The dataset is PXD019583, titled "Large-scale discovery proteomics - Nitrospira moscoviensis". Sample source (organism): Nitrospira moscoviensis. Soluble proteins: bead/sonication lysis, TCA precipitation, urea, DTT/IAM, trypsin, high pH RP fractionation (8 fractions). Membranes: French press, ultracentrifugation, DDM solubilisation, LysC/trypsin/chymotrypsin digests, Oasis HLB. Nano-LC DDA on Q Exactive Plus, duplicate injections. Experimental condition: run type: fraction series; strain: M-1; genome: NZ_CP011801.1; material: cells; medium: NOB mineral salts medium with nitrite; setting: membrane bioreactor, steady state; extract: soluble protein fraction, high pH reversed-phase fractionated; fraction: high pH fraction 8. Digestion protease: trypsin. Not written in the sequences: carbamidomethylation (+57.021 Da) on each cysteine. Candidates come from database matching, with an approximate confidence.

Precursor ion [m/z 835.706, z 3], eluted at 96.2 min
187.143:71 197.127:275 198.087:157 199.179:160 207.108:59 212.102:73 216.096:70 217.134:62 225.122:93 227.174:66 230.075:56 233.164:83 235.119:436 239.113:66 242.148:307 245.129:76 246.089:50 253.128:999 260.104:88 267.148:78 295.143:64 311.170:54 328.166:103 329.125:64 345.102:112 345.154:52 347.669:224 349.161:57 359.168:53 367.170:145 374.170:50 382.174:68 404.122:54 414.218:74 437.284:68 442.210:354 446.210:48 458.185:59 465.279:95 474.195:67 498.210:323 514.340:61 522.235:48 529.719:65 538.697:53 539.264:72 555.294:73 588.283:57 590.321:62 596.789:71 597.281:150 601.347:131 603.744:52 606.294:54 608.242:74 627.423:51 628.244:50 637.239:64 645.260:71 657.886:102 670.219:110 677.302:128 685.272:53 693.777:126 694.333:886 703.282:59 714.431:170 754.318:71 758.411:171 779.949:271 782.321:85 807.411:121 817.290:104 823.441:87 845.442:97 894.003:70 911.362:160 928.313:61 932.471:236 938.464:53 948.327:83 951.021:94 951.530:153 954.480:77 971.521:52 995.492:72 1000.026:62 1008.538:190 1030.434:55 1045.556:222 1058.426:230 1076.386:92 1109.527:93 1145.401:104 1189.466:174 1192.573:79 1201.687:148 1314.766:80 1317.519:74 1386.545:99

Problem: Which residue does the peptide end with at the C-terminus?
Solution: Histidine, symbol H.

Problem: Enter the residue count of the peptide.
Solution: Length: 20 residues.

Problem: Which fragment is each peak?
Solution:
253.128	y2 +PH
367.170	y3 +N
498.210	y4 +M
597.281	y5 +V
694.333	y6 +P
347.669	y6²⁺
807.411	y7 +L
954.480	y8 +F
242.148	b2 +LQ
645.260	b5 +CDQ
782.321	b6 +H
911.362	b7 +E
1058.426	b8 +F
529.719	b8²⁺
1189.466	b9 +M
1317.519	b10 +Q
235.119	y2-H2O
349.161	y3-H2O
677.302	y6-NH3
225.122	b2-NH3
1386.545	b11-H2O
693.777	b11-H2O²⁺
1030.434	a8
328.166	int PVM
345.154	int VMN
382.174	int SFF
404.122	int QCD
442.210	int PVMN
539.264	int PVMNP

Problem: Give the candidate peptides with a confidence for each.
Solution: LQCDQHEFMQSFFLPVMNPH
Probability: 99%